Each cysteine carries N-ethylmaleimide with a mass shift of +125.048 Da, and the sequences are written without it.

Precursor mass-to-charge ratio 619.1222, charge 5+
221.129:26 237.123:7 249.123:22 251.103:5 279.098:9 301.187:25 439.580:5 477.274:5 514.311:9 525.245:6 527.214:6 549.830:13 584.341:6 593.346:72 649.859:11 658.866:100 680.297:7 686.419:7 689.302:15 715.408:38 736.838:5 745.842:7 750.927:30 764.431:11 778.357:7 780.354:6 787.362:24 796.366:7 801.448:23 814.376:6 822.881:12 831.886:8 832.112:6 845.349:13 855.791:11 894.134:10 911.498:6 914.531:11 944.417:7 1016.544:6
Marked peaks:
y3 301.187
y6 686.419
y7 801.448
y8 914.531
y9++ 514.311
y10++ 549.830
y11++ 593.346
y12++ 658.866
y12+++ 439.580
y13++ 715.408
y13+++ 477.274
y14++ 750.927
y23+++ 832.112
y24+++ 855.791
y25+++ 894.134
b2 249.123
b4 527.214
b12++ 689.302
b13++ 745.842
b14++ 796.366
b15++ 831.886
y11-H2O++ 584.341
y12-H2O++ 649.859
b7-H2O 780.354
b12-H2O++ 680.297
b13-H2O++ 736.838
b14-H2O++ 787.362
b15-H2O++ 822.881
a2 221.129
internal YD-CO 251.103
internal YD 279.098
Possible peptides:
#1 FTYDATVEHPSELTALMSALIDKKEPGK (99%)
Elemental formula: C138H219N33O45S
Theoretical neutral mass: 3090.5584 Da
Intensity explained: 89%
Stretches of unproven order: F1-T2, T6-E12, K23-E25, P26-K28

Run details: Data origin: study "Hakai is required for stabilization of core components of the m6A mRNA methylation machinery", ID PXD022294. The analysed material came from Drosophila melanogaster. The sample: strain: S2R+; material: cells; silac mix: Hakai knockdown (heavy) vs lacZ control knockdown (light), forward. The protease used was trypsin. Data were collected with HCD fragmentation on Q Exactive Plus.